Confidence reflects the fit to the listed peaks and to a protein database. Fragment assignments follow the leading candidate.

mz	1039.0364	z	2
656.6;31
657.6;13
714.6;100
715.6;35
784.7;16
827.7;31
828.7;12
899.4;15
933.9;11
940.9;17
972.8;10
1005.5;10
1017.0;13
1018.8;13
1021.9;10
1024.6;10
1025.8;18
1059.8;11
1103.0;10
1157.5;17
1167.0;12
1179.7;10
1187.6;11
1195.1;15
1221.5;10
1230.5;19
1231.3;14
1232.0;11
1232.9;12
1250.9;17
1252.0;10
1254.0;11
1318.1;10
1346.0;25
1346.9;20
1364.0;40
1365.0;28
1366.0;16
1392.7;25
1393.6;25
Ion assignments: y7 at 714.6, y8 +I at 827.7, y9 +L at 940.9, y11 +LL at 1167.0, y12 +S at 1254.0, b10 at 1024.6, b12 +LL at 1250.9, b13 +I at 1364.0, b12-H2O at 1232.9, b13-H2O at 1346.0, y7 isotope at 715.6, y8 isotope at 828.7, b12 isotope at 1252.0, b13 isotope at 1365.0
Match: FSMQDAGSSLLLIPGLEGNK, probable, 90%
Modifications: none
Formula: C91H149N23O30S
Error: +1.0 ppm
Intensity explained: 48%
Bond coverage: 6 of 19
Organism: Selaginella moellendorffii
Order taken from the database: F1-S8, P14-K20

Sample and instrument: The sample material stems from Selaginella moellendorffii. Sample details: run type: fraction series; material: green tissue; extract: native protein extract, size exclusion chromatography; fraction: SEC fraction 26. Peptides were generated by digestion with trypsin. The instrument used was Orbitrap Fusion Lumos. Fragment m/z values are accurate only to about 0.5.